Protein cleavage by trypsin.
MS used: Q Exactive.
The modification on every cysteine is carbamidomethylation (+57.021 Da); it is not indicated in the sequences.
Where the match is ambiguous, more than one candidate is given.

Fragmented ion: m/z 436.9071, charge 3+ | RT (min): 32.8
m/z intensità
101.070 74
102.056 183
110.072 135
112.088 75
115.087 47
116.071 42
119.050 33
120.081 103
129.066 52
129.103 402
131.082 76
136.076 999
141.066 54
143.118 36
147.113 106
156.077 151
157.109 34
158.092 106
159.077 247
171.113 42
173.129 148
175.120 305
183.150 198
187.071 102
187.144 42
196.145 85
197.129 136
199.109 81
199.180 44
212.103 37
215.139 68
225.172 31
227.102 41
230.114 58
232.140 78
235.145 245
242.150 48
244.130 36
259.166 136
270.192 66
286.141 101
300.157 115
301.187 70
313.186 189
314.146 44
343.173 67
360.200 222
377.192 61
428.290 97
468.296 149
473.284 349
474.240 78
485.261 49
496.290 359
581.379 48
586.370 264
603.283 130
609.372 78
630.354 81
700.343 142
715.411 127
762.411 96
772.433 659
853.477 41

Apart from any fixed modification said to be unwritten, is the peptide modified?
None to report.

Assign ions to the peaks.
y1 175.12 | y3 360.20 | y4 474.24 | y5 603.28 | y6 700.34 | b2 270.19 | b4 496.29 | b5 609.37 | y1-18 157.11 | y1-17 158.09 | y3-17 343.17 | a4 468.30 | a5 581.38 | Imm-E 102.06 | Imm-R-17 112.09

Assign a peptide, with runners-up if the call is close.
1. RLPELPENANR | 0.99

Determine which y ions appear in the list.
y1, y3, y4, y5 and y6.

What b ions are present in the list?
b2, b4 and b5.